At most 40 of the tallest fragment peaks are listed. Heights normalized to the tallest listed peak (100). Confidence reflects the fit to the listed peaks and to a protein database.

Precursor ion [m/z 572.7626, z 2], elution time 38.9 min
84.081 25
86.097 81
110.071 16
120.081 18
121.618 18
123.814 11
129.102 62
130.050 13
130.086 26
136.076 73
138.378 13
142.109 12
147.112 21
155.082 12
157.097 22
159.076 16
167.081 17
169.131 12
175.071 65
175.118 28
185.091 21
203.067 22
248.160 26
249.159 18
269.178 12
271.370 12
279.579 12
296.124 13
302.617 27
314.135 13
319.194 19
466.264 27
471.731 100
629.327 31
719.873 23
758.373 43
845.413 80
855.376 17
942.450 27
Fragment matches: 84.08 is imm K-NH3, 120.08 is imm F, 129.10 is y_1-H2O+, 130.09 is y_1-NH3+, 136.08 is imm Y, 147.11 is y_1+, 157.10 is int. SP-CO, 167.08 is int. SP-H2O, 175.07 is a_2+, 185.09 is int. SP, 203.07 is b_2+, 248.16 is y_2+, 296.12 is int. PSE-H2O, 314.14 is int. PSE, 319.19 is y_3+, 466.26 is y_4+, 471.73 is y_8++, 629.33 is y_5+, 758.37 is y_6+, 845.41 is y_7+, 942.45 is y_8+
Likeliest peptide: DSPSEYFATK
Reliability: firm
Monoisotopic mass: 1143.5084 Da; Precursor error: +1.9 ppm; Share of listed intensity explained: 68%; Source protein: NAD-dependent epimerase/dehydratase domain-containing protein (ASPBRDRAFT_40890, A0A1L9UNK9); Location: 166-175; Organism: Aspergillus brasiliensis; Observed mass: 1143.511 Da; Residues the ladder does not order: D1-S2

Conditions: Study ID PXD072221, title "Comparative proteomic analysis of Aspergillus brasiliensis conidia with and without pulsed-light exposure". Taxonomy: Aspergillus brasiliensis CBS 101740. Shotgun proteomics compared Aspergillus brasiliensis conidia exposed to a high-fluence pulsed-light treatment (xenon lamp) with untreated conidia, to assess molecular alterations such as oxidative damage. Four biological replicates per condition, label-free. Experimental condition: strain: CBS 101740; material: conidia; treatment: untreated control; dose: 0 J/cm2. The enzyme used for digestion was trypsin. The instrument in this experiment was Q Exactive HF.